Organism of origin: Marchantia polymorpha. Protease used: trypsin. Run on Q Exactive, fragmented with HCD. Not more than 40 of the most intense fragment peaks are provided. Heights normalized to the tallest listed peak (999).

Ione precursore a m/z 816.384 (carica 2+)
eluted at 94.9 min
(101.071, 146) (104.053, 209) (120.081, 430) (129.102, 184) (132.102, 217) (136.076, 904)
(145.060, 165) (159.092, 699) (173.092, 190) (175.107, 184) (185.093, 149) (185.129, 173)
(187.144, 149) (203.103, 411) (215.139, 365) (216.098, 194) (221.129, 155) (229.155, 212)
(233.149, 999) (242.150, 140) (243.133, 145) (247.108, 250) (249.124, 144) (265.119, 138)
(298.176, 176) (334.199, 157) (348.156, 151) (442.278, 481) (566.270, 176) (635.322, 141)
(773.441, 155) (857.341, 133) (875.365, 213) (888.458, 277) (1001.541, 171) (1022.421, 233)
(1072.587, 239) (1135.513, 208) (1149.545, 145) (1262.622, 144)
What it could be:
- SGAWDDSGVFIYTTL [99%]
Modified residues: none; Calculated monoisotopic mass: 1630.7515 Da; Share of listed intensity explained: 57%; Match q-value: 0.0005; Cleavage: one end was not made by the enzyme; Order not shown by the fragments: S1-G2, W4-F10
Assigned peaks: imm F 120.081 | y1 132.102 | imm Y 136.076 | b2 145.060 | imm W 159.092 | int. TT-28 175.107 | int. TT-18 185.093 | int. TT 203.103 | y2-18 215.139 | b3 216.098 | y2 233.149 | int. YT-18 247.108 | int. YT 265.119 | y3 334.199 | b9-18 857.341 | b10 1022.421 | b11 1135.513